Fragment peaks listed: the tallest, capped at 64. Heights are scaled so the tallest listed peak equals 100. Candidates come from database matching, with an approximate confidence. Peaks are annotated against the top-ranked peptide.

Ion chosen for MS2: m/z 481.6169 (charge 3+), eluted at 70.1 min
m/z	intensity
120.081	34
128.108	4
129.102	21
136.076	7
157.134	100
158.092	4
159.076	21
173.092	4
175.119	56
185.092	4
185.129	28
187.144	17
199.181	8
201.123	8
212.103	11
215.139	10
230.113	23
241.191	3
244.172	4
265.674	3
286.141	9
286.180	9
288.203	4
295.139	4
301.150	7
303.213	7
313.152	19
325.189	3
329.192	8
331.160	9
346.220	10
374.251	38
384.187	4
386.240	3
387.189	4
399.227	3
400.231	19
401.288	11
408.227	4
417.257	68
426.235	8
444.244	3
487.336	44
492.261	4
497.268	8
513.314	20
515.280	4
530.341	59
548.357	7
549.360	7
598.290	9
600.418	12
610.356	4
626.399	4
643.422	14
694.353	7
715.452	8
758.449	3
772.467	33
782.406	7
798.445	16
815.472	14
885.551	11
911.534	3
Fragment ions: 175.119 y1, 346.220 y2, 417.257 y3, 530.341 y4, 265.674 y4++, 643.422 y5, 758.449 y6, 815.472 y7, 185.129 b2, 286.180 b3, 515.280 b6, 158.092 y1-NH3, 329.192 y2-NH3, 400.231 y3-NH3, 513.314 y4-NH3, 626.399 y5-NH3, 798.445 y7-NH3, 911.534 y8-NH3, 325.189 b4-H2O, 497.268 b6-H2O, 610.356 b7-H2O, 782.406 b9-H2O, 157.134 a2, 159.076 int(TG), 173.092 int(AT), 187.144 int(IT-CO), 212.103 int(TGA-H2O), 215.139 int(IT), 230.113 int(TGA), 286.141 int(LGD), 331.160 int(TGAT), 387.189 int(TLGD), 399.227 int(LGDI)
Interpretation: AITGATLGDIIAK[Carbamyl]R (prob. 0.90)
Modifications: carbamylation on K13
Calculated mass: 1441.8253 Da
Matched intensity: 63%
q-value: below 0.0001
From protein: Large ribosomal subunit protein eL24 (DPMN_055315, A0A9D4CQJ4)
Position in protein: 81-94
Measured neutral mass: 1441.829 Da

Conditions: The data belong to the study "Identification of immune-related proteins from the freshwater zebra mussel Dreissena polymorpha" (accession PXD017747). Origin (species): Dreissena polymorpha. Digestion protease: trypsin. Measured on Q Exactive HF.